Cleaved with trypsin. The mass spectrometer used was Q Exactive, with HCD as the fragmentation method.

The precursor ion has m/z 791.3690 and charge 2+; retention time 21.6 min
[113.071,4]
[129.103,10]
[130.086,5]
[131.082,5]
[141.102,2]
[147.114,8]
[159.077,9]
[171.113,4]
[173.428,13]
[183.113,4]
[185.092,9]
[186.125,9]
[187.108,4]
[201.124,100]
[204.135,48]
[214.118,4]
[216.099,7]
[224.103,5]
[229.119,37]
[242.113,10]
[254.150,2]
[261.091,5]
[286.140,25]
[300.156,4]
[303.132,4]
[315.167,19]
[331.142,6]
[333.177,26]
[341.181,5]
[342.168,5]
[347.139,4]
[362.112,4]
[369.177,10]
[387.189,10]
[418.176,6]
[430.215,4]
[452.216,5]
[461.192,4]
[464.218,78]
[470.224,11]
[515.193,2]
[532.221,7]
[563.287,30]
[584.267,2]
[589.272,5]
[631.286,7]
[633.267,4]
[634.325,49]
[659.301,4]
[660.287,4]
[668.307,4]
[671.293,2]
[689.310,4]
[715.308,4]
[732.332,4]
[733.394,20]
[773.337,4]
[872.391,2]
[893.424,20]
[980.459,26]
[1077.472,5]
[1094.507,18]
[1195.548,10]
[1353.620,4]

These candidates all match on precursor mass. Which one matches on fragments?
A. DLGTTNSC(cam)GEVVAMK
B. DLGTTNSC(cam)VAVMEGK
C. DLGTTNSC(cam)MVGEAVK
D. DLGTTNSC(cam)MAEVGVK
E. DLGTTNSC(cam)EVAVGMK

B: DLGTTNSC(cam)VAVMEGK. Matching b and y ions: 11 for A, 16 for B, 11 for C, 11 for D and 12 for E.

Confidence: confident, 99%
Annotation:
129.103,y1-H2O
130.086,y1-NH3
131.082,internal GT-CO
147.114,y1
159.077,internal GT
171.113,internal LG
186.125,y2-H2O
187.108,y2-NH3
201.124,a2
204.135,y2
216.099,internal TN
229.119,b2
261.091,internal ME
286.140,b3
303.132,internal TNS
315.167,y3-H2O
331.142,internal C(cam)VA
333.177,y3
347.139,internal SC(cam)V
362.112,internal NSC(cam)
369.177,b4-H2O
387.189,b4
418.176,internal SC(cam)VA
430.215,internal C(cam)VAV
464.218,y4
470.224,b5-H2O
563.287,y5
584.267,b6-H2O
589.272,y11-H2O++
634.325,y6
668.307,y13-H2O++
689.310,b7
733.394,y7
893.424,y8
980.459,y9
1077.472,y10-NH3
1094.507,y10
1195.548,y11
1353.620,y13